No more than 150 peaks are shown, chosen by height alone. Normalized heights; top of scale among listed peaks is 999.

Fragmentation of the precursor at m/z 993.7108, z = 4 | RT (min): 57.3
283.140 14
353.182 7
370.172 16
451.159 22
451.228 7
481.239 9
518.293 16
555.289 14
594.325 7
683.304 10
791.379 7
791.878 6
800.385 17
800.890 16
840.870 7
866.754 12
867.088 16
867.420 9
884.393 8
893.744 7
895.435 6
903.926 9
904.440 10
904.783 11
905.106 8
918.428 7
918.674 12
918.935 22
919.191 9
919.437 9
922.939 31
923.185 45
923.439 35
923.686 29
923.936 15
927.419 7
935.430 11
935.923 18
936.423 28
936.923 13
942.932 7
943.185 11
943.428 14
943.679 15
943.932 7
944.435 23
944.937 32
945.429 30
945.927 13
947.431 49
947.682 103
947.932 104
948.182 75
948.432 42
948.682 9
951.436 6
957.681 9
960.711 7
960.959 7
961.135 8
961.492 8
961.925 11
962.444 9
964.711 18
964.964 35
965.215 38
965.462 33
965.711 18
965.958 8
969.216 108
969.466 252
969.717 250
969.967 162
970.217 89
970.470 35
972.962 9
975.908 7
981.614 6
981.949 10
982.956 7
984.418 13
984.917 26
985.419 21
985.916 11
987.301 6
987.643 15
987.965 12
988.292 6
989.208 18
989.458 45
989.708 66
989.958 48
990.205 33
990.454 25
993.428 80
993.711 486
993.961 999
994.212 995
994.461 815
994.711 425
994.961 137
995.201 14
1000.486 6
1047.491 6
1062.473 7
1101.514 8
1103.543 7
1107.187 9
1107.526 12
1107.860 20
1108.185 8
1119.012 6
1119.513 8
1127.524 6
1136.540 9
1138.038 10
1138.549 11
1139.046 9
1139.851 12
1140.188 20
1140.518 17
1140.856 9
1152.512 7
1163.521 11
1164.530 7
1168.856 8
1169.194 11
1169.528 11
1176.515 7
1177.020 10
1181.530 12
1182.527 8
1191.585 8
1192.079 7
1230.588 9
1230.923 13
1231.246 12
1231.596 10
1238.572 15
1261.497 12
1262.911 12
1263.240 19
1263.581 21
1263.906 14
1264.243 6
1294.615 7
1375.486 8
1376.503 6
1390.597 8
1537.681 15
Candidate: GKPGQSPGPVSEENQKDDEILS[Phospho]PAHLTGESSSDKENK
Confidence: 85%
Alternative assignments: none found
Modified residues: phosphorylation on S22; Formula: C161H260N47O68P; Theoretical neutral mass: 3970.8069 Da; Matched intensity: 71%; Bond coverage: 10 of 36; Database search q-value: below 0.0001; Neutral mass: 3970.814 Da
Ion assignments: 451.228 is b5-NH3 | 518.293 is y4 | 555.289 is b6 | 791.379 is y15-H2O(2+) | 791.878 is y15-H2O(2+) iso1 | 800.385 is y15(2+) | 800.890 is y15(2+) iso1 | 947.431 is y35(4+) | 947.682 is y35(4+) iso1 | 947.932 is y35(4+) iso2 | 948.182 is y35(4+) iso3 | 969.216 is precursor-H3PO4(4+) | 969.466 is precursor-H3PO4(4+) iso1 | 969.717 is precursor-H3PO4(4+) iso2 | 969.967 is precursor-H3PO4(4+) iso3 | 987.965 is y18-H2O(2+) | 989.208 is precursor-H2O(4+) | 989.458 is precursor-NH3(4+) | 989.708 is precursor-NH3(4+) iso1 | 989.958 is precursor-NH3(4+) iso2 | 990.205 is precursor-NH3(4+) iso3 | 993.711 is precursor(4+) | 993.961 is precursor(4+) iso1 | 994.212 is precursor(4+) iso2 | 994.461 is precursor(4+) iso3 | 1062.473 is y10-H2O | 1103.543 is b21(2+) | 1119.012 is y20(2+) | 1119.513 is y20(2+) iso1 | 1127.524 is y21-H3PO4(2+) | 1138.038 is b22-H3PO4(2+) | 1138.549 is b22-H3PO4(2+) iso1 | 1139.046 is b22-H3PO4(2+) iso2 | 1139.851 is y31(3+) | 1140.188 is y31(3+) iso1 | 1140.518 is y31(3+) iso2 | 1140.856 is y31(3+) iso3 | 1163.521 is y11-H2O | 1164.530 is y11-H2O iso1 | 1168.856 is y32(3+) | 1169.194 is y32(3+) iso1 | 1169.528 is y32(3+) iso2 | 1176.515 is y21(2+) | 1177.020 is y21(2+) iso1 | 1181.530 is y11 | 1182.527 is y11 iso1 | 1191.585 is y22-H3PO4(2+) | 1192.079 is y22-H3PO4(2+) iso1 | 1262.911 is y35(3+) | 1263.240 is y35(3+) iso1 | 1263.581 is y35(3+) iso2 | 1263.906 is y35(3+) iso3 | 1294.615 is y12

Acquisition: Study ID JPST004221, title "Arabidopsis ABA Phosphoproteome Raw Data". The sample was prepared from Arabidopsis thaliana. Recorded for this sample: strain: Col-0; genotype: wild type; material: shoot; treatment: abscisic acid (ABA); dose: 50 µM; time: 90 min; extract: phosphopeptide enrichment (HAMMOC). Digestion was done with trypsin. Spectra from Q Exactive, fragmentation method HCD.